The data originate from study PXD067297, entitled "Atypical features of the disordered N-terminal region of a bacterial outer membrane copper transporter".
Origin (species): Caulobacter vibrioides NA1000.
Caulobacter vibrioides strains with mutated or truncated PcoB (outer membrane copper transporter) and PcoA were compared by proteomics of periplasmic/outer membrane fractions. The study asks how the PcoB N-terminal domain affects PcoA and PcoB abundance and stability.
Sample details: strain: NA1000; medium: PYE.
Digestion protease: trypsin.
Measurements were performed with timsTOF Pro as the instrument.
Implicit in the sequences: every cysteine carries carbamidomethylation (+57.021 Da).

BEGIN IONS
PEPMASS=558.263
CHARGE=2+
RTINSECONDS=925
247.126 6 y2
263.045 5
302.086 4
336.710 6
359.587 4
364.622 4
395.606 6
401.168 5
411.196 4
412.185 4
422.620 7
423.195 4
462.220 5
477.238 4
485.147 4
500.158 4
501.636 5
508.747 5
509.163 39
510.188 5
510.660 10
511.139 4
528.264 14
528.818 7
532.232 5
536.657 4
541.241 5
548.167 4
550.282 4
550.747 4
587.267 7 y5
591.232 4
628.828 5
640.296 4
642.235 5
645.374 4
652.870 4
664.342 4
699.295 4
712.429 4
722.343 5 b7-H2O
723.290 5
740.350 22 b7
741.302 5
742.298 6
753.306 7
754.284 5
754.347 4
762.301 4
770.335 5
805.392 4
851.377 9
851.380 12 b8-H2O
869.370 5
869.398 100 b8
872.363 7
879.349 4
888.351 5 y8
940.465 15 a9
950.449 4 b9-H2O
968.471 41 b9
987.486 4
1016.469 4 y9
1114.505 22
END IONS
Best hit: VKDEGPNEVE
ID confidence: 0.99
PTMs: none; Formula: C46H74N12O20; Calculated monoisotopic mass: 1114.5142 Da; Explained intensity: 41%; Cleavages seen: 6 of 9; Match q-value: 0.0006; Source protein: TonB-dependent outer membrane receptor (CCNA_02106, A0A0H3C874); Position in protein: 43-52; Precursor neutral mass: 1114.511 Da